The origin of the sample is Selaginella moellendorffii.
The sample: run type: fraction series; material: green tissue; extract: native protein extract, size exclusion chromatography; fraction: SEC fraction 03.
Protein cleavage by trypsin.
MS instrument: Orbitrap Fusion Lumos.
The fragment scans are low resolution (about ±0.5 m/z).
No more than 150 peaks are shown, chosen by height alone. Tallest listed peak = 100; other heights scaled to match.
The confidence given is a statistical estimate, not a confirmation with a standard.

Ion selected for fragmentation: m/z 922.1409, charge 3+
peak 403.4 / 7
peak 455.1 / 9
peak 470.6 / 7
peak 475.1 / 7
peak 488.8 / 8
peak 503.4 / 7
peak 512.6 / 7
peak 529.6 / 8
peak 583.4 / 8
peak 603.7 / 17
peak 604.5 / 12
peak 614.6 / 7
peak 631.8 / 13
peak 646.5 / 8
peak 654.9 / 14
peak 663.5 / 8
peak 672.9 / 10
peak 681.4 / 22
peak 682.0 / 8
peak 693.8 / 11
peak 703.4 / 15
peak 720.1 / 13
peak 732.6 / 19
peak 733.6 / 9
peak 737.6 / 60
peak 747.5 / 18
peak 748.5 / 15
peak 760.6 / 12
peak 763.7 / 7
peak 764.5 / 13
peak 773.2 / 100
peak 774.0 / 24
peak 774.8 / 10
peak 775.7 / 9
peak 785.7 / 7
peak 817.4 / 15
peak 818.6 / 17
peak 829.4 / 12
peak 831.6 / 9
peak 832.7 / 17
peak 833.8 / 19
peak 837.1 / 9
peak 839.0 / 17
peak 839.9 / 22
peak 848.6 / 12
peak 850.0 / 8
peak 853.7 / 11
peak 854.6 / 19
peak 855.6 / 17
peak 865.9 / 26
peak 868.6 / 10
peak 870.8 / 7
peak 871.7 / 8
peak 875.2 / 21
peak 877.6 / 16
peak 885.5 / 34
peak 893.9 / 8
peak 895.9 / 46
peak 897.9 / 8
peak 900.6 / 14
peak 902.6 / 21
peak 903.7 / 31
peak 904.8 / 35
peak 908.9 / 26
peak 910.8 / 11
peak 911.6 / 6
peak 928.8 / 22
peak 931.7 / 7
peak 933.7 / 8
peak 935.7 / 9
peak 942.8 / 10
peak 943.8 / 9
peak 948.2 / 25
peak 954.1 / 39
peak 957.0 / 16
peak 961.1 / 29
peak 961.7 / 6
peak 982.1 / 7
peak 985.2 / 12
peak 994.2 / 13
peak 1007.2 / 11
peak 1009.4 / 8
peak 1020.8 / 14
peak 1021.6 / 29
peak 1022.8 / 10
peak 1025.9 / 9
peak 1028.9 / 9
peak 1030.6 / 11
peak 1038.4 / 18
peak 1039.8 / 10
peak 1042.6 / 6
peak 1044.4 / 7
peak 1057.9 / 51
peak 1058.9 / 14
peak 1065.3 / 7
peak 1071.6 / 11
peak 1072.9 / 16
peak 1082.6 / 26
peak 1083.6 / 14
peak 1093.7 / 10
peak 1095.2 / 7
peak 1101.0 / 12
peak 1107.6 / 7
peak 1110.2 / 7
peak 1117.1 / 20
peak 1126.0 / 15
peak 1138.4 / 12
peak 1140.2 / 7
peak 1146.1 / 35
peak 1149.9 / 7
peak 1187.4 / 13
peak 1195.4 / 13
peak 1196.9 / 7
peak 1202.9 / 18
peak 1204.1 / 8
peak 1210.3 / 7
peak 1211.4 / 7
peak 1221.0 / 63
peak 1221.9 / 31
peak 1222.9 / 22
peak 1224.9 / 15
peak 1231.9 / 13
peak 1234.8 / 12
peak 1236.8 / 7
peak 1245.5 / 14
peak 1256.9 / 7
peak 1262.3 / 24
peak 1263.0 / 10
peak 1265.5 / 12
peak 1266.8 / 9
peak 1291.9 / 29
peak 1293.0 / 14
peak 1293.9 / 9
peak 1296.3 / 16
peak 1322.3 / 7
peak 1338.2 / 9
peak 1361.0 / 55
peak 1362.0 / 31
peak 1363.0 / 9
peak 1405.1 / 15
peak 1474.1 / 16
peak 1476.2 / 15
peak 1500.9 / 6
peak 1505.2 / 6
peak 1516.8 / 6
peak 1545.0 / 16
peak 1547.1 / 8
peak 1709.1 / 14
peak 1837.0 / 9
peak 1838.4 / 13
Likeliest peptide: AFAEAISGWDNVVIAYEPVWAIGTGK (90%)
Precursor mass error: +3.6 ppm
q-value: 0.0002
Neutral mass: 2763.401 Da
Ion assignments:
603.7  b6
732.6  y7
733.6  y7 M+1
737.6  b14^2+
747.5  b8
773.2  b15^2+
831.6  y8
854.6  b16^2+
928.8  y9
933.7  b9
1030.6  b10-18
1038.4  y19^2+
1039.8  y10-18
1057.9  y10
1058.9  y10 M+1
1110.2  b20^2+
1138.4  y21^2+
1221.0  y11
1221.9  y11 M+1
1291.9  y12
1293.0  y12 M+1
1361.0  b13
1362.0  b13 M+1
1405.1  y13
1474.1  b14
1545.0  b15